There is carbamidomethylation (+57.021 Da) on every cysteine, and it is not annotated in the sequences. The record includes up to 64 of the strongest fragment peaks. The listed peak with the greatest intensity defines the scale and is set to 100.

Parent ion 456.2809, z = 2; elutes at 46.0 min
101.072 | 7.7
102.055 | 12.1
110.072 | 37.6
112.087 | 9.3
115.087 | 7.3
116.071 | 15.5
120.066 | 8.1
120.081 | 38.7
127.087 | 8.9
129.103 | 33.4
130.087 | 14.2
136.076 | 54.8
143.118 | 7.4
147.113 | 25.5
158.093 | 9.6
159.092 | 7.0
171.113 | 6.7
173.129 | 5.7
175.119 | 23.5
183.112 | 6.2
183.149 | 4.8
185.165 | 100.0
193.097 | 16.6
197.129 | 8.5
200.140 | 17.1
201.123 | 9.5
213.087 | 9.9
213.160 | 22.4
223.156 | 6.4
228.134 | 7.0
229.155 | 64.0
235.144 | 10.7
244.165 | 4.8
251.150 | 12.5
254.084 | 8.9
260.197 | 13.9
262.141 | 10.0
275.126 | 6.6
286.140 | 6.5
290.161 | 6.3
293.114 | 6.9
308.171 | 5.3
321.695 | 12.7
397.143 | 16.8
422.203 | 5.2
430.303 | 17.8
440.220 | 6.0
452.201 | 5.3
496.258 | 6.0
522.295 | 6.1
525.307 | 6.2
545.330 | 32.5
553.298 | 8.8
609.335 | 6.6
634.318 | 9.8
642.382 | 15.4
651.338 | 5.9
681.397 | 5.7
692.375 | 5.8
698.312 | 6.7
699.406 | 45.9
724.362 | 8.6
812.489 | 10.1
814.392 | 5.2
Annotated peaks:
147.113  y1
260.197  y2
430.303  y4
545.330  y5
642.382  y6
321.695  y6^2+
699.406  y7
812.489  y8
213.160  b2
129.103  y1-H2O
130.087  y1-NH3
185.165  a2
286.140  int. N[Deamidated]GL
Suggested sequence: VLGPN[Deamidated]GLLK (99%)
Modifications: deamidation on N5
Calculated monoisotopic mass: 910.5488 Da
Intensity explained: 37%
Bond coverage: 7 of 8
Source protein: ATP-binding cassette sub-family C member 2 (ABCC2, Q92887)
Organism: Homo sapiens
Observed mass: 910.547 Da

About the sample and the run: The sample comes from Homo sapiens. Protease for the digest: trypsin. Which fragmentation method? HCD.